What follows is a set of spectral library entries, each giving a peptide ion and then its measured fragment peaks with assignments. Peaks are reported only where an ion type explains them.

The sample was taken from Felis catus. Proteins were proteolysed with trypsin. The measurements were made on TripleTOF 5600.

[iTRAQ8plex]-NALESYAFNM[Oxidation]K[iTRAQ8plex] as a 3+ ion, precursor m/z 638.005
136.078: 68 <imm Y>
305.211: 16 <intact tag>
419.253: 64 <b(1)>
451.318: 37 <y(1)>
462.295: 11 <a(2)>
490.290: 100 <b(2)>
575.379: 14 <a(3)>
598.346: 9 <y(2)>
603.370: 51 <b(3)>
712.384: 9 <y(3)>
732.421: 33 <b(4)>
795.456: 7 <y(4)-CH4SO>
801.438: 51 <b(5)-H2O>
819.445: 28 <b(5)>
964.479: 8 <b(6)-H2O>
982.492: 8 <b(6)>
1053.546: 16 <b(7)>
Confidence: 99%

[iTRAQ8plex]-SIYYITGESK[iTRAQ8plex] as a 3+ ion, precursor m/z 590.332
136.076: 81 <imm Y>
159.076: 7 <internal TG>
392.243: 32 <b(1)>
451.313: 28 <y(1)>
477.329: 11 <a(2)>
487.319: 16 <b(2)-H2O>
505.327: 47 <b(2)>
538.358: 21 <y(2)>
640.393: 16 <a(3)>
668.390: 100 <b(3)>
724.418: 21 <y(4)>
825.469: 16 <y(5)>
831.452: 44 <b(4)>
944.541: 8 <b(5)>
Confidence: 99%